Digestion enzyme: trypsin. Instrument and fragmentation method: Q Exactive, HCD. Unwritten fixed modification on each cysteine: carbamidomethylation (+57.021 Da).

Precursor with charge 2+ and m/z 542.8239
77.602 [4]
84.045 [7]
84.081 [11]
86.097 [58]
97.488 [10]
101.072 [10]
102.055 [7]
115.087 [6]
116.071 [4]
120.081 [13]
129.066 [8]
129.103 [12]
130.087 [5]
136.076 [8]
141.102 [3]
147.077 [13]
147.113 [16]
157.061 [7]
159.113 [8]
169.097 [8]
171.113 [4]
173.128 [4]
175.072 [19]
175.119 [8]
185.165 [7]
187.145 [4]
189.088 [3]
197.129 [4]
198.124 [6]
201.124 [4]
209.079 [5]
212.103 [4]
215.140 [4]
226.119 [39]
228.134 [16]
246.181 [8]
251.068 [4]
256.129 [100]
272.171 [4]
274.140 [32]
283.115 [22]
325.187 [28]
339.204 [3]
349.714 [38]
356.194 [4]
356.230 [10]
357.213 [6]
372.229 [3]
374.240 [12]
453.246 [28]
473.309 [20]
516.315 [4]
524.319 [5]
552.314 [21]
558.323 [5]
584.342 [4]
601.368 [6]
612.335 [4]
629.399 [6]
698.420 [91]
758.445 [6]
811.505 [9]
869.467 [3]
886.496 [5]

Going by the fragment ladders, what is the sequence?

Neutral precursor mass: 1083.633 Da, from m/z 542.8239 at charge 2+.

y series, C-terminal residue first, counted from water plus a proton (19.018):
y1 147.113: +128.095 = K
y2 246.181: +99.068 = V
y3 374.240: +128.059 = Q
y4 473.309: +99.069 = V
y5 601.368: +128.059 = Q
y6 698.420: +97.052 = P
y7 811.505: +113.085 = L/I
MH+ exceeds the last y ion by 273.14, corresponding to a stretch of undetermined residues

The b series goes from the N-terminus, and its starting value is a proton (1.007):
b2 175.072: +174.065 = tentatively S + S
b3 274.140: +99.068 = V
b 612.335: +338.195 = a stretch of undetermined residues

Reading, N- to C-terminus: [174.065]VLPQVQVK (unresolved stretches are given as masses). Leu and Ile weigh the same, so both are written L.

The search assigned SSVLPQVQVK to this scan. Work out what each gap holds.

The gap of 174.065 is SS, calculated 174.064.
Total: 1083.629 Da calculated, 1083.633 Da from the precursor.

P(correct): 0.99
Ion assignments: {"147.11": "y1+", "246.18": "y2+", "374.24": "y3+", "473.31": "y4+", "601.37": "y5+", "698.42": "y6+", "349.71": "y6++", "811.51": "y7+", "175.07": "b2+", "274.14": "b3+", "612.34": "b6+", "129.10": "y1-H2O+", "130.09": "y1-NH3+", "356.23": "y3-H2O+", "357.21": "y3-NH3+", "584.34": "y5-NH3+", "157.06": "b2-H2O+", "256.13": "b3-H2O+", "147.08": "a2+", "198.12": "internal PQ-CO", "226.12": "internal PQ", "228.13": "internal QV", "325.19": "internal PQV", "339.20": "internal LPQ", "356.19": "internal QVQ", "453.25": "internal PQVQ", "552.31": "internal PQVQV", "84.05": "imm. Q-NH3", "84.08": "imm. K-NH3", "86.10": "imm. L/I", "101.07": "imm. Q"}